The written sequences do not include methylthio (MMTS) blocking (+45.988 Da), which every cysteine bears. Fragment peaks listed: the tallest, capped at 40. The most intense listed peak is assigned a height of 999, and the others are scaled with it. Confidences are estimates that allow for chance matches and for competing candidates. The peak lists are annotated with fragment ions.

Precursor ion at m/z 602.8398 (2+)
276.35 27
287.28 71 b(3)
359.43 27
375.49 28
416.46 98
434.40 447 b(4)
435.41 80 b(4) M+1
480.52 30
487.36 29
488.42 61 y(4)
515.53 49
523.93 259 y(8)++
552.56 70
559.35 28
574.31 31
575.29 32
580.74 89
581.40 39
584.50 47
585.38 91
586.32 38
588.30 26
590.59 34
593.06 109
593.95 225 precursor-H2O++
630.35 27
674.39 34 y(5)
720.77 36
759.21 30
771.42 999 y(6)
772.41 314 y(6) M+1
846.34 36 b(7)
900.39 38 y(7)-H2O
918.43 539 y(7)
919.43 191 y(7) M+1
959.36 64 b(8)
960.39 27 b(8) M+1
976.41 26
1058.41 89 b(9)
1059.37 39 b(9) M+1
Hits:
  TGKFPWEIVK [99%]
Modified residues: none
Elemental formula: C59H89N13O14
Calculated monoisotopic mass: 1203.6652 Da
Source protein: Medium-chain specific acyl-CoA dehydrogenase, mitochondrial (BEMITA_LOCUS5576, A0A7S5HG34)
Position in protein: 73-82
Protein's organism: Bemisia tabaci
Neutral mass: 1203.665 Da
Order taken from the database: T1-G2

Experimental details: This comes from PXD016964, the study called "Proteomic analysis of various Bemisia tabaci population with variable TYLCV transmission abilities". The origin of the sample is Bemisia tabaci. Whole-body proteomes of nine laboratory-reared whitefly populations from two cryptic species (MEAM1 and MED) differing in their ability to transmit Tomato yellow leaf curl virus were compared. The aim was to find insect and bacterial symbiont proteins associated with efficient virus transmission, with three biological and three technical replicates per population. Sample conditions: material: whole adult insects; medium: cotton seedlings. Enzyme: trypsin. The mass spectrometer used for acquisition was LTQ Orbitrap Velos. Fragment masses are of low resolution, good to about 0.5 m/z.